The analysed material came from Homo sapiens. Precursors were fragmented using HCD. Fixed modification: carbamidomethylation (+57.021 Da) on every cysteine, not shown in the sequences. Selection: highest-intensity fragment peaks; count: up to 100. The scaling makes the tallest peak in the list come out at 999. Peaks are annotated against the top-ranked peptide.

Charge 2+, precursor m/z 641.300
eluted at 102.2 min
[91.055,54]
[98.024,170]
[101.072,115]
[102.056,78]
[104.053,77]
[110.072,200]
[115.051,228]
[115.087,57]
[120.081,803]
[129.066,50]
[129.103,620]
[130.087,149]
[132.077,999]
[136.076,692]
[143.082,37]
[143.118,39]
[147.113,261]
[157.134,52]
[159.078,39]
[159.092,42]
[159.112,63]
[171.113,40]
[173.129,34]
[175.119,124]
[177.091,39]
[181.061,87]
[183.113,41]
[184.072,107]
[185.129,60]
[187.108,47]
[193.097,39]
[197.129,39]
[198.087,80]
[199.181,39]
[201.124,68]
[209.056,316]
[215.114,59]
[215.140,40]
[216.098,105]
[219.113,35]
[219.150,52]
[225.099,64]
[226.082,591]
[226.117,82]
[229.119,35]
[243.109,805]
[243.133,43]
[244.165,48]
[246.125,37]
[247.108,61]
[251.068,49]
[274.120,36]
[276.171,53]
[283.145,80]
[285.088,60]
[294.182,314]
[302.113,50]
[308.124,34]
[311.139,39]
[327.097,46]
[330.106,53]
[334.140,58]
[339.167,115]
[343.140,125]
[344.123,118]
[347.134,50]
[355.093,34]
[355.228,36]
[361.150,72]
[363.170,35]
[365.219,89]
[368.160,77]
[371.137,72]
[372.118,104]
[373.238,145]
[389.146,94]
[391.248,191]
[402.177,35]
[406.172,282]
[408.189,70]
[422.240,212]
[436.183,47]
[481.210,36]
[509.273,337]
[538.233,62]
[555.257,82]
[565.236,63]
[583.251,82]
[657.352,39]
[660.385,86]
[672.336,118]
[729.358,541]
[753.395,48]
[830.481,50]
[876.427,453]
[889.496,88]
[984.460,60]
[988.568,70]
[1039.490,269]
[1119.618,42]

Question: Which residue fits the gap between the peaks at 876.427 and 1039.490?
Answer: With a residue mass of 163.063, tyrosine (Y) matches the gap of 163.063.

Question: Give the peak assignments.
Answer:
y1 147.113
y2 294.182
y3 365.219
y4 422.240
y5 509.273
y6 672.336
y7 729.358
y8 876.427
y9 1039.490
b2 243.109
b3 406.172
y1-H2O 129.103
y1-NH3 130.087
y2-H2O 276.171
b2-H2O 225.099
b2-NH3 226.082
b3-NH3 389.146
a2 215.114
int(GA) 129.066
int(SGA-H2O) 198.087
int(SGA) 216.098
int(AF) 219.113
int(YF-CO) 283.145
int(GYS) 308.124
int(YF) 311.139
int(SGAF) 363.170
int(YFG) 368.160
imm Q 101.072
imm F 120.081
imm Y 136.076

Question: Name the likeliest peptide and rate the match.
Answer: NQYFGYSGAFK
Est. probability: 99%
Competing matches: none in contention

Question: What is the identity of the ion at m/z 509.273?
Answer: The identity of the m/z 509.273 peak is y5: the last 5 residues (SGAFK), charge 1+.

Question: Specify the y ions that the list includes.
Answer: y1, y2, y3, y4, y5, y6, y7, y8 and y9.